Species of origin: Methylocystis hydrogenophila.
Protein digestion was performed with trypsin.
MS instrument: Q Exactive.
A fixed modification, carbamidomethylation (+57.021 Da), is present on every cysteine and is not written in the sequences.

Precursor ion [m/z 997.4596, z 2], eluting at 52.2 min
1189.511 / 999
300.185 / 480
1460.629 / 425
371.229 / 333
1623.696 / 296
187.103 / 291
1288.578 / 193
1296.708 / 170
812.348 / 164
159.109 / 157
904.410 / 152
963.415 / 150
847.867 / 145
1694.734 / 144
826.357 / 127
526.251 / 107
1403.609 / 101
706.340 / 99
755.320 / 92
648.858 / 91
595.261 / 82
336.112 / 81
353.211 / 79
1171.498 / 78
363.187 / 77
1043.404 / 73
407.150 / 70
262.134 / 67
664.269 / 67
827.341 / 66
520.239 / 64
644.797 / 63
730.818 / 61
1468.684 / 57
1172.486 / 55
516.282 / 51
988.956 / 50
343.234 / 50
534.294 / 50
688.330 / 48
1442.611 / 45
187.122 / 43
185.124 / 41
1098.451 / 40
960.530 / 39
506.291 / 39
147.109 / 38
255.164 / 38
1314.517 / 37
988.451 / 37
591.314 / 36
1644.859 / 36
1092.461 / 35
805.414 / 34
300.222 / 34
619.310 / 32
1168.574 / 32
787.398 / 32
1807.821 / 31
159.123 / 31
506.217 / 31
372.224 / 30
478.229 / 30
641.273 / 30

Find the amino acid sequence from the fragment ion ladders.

With a charge of 2+, the precursor at m/z 997.4596 amounts to 1992.905 Da as a neutral molecule.

In the y series, reading runs from the C-terminus and begins at water plus a proton (19.018):
y 363.187: +344.169 = a gap of unknown composition
y 526.251: +163.064 = Y
y 641.273: +115.022 = D
y 755.320: +114.047 = N
y 826.357: +71.037 = A
y 963.415: +137.058 = H
y 1092.461: +129.046 = E
y 1189.511: +97.050 = P
y 1288.578: +99.067 = V
y 1403.609: +115.031 = D
y 1460.629: +57.020 = G
y 1623.696: +163.067 = Y
y 1694.734: +71.038 = A
y 1807.821: +113.087 = L/I
Last y ion to whole peptide (MH+): 186.09 = a gap, perhaps W, or S + V

We read the b series from the N-terminus, starting from a proton (1.007):
b 371.229: +370.222 = a gap of unknown composition
b 534.294: +163.065 = Y
b 591.314: +57.020 = G
b 706.340: +115.026 = D
b 805.414: +99.074 = V
b 1168.574: +363.160 = a gap of unknown composition
b 1468.684: +300.110 = a gap, perhaps H + Y, or N + W

Combined: {186.09}LAYGDVPEHANDY{344.169}. These steps give only the mass of each gap. Mass does not tell L from I, so L stands for either.

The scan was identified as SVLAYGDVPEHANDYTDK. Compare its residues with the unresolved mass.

186.09 = SV (calculated 186.100)
344.169 = TDK (calculated 344.170)
Whole peptide: calculated 1992.907 Da, measured 1992.905.

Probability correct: 0.99
Peaks accounted for: {"363.187": "y3", "526.251": "y4", "641.273": "y5", "755.320": "y6", "826.357": "y7", "963.415": "y8", "1092.461": "y9", "1189.511": "y10", "595.261": "y10++", "1288.578": "y11", "644.797": "y11++", "1403.609": "y12", "1460.629": "y13", "730.818": "y13++", "1623.696": "y14", "812.348": "y14++", "1694.734": "y15", "847.867": "y15++", "1807.821": "y16", "904.410": "y16++", "371.229": "b4", "534.294": "b5", "591.314": "b6", "706.340": "b7", "805.414": "b8", "1168.574": "b11", "1468.684": "b14", "1171.498": "y10-H2O", "1172.486": "y10-NH3", "1442.611": "y13-H2O", "516.282": "b5-H2O", "688.330": "b7-H2O", "787.398": "b8-H2O", "343.234": "a4", "988.451": "p-H2O++", "988.956": "p-NH3++", "664.269": "int(PEHAND)"}